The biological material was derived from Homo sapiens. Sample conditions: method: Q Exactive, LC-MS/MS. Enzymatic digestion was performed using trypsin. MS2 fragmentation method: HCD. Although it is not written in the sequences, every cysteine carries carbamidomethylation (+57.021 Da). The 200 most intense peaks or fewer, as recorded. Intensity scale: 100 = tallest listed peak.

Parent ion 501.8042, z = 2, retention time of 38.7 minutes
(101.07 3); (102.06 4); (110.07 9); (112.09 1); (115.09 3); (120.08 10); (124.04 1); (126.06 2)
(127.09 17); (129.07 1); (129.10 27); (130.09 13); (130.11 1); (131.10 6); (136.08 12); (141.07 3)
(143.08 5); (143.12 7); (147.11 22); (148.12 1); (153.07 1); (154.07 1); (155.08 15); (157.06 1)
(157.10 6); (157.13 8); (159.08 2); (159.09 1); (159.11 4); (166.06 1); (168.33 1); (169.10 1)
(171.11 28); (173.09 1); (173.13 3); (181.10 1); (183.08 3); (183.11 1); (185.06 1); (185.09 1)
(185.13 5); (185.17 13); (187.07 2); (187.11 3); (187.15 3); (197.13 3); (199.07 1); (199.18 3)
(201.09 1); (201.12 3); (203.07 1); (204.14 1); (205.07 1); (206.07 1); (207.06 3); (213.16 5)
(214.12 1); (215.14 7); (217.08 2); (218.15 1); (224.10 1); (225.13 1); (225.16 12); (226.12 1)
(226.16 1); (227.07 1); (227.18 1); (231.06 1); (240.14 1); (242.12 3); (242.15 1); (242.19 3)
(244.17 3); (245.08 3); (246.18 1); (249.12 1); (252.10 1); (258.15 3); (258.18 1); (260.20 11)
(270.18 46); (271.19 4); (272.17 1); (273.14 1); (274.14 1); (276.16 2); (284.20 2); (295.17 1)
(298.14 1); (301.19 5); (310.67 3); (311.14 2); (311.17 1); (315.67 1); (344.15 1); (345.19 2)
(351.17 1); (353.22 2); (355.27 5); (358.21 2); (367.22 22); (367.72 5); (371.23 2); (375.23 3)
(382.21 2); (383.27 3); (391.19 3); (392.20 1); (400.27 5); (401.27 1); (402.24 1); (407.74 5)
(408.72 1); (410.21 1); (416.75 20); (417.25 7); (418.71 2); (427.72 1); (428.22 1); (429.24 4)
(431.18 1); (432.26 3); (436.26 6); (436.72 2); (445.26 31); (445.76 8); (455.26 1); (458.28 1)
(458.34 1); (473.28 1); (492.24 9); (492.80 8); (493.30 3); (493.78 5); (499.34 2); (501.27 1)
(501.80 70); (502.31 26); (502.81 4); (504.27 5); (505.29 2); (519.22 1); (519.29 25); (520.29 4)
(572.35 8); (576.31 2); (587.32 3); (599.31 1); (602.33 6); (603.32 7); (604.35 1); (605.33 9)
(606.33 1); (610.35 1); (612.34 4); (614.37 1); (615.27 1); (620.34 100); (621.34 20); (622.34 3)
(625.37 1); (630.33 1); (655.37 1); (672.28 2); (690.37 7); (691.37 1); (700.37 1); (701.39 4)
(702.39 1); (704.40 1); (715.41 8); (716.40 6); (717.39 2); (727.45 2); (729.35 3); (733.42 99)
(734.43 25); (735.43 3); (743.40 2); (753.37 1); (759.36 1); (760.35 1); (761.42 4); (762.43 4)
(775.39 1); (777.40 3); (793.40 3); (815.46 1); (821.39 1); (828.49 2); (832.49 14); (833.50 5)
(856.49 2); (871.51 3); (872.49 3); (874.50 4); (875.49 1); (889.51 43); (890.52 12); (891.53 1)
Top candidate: LGVLTSREK (prob. 99%)
PTMs: none
Calculated monoisotopic mass: 1001.5869 Da
Precursor error: +6.9 ppm
Matched intensity: 70%
Bond coverage: 8 of 8
Source protein: DDB1- and CUL4-associated factor 13 (DCAF13, Q9NV06)
Protein's organism: Homo sapiens
Observed mass: 1001.594 Da
What each peak is:
147.11 → y1
276.16 → y2
432.26 → y3
519.29 → y4
620.34 → y5
310.67 → y5(2+)
733.42 → y6
367.22 → y6(2+)
832.49 → y7
416.75 → y7(2+)
889.51 → y8
445.26 → y8(2+)
171.11 → b2
270.18 → b3
383.27 → b4
727.45 → b7
856.49 → b8
129.10 → y1-18
130.09 → y1-17
258.15 → y2-18
602.33 → y5-18
715.41 → y6-18
716.40 → y6-17
358.21 → y6-18(2+)
815.46 → y7-17
407.74 → y7-18(2+)
871.51 → y8-18
872.49 → y8-17
436.26 → y8-18(2+)
143.12 → a2
242.19 → a3
355.27 → a4
492.80 → precursor-18(2+)
501.80 → precursor(2+)
157.10 → internal GV
185.17 → internal VL-28
187.15 → internal LT-28
197.13 → internal LT-18
213.16 → internal VL
215.14 → internal LT
345.19 → internal TSR
371.23 → internal GVLT
458.28 → internal LTSR
102.06 → immonium E
112.09 → immonium R-17
130.11 → y1-18+i
148.12 → y1+i
271.19 → b3+i
311.17 → y5(2+)+i
367.72 → y6(2+)+i
417.25 → y7(2+)+i
445.76 → y8(2+)+i
493.30 → precursor-18(2+)+i
502.31 → precursor(2+)+i
502.81 → precursor(2+)+2i
520.29 → y4+i
621.34 → y5+i
622.34 → y5+2i
734.43 → y6+i
735.43 → y6+2i
833.50 → y7+i
890.52 → y8+i
891.53 → y8+2i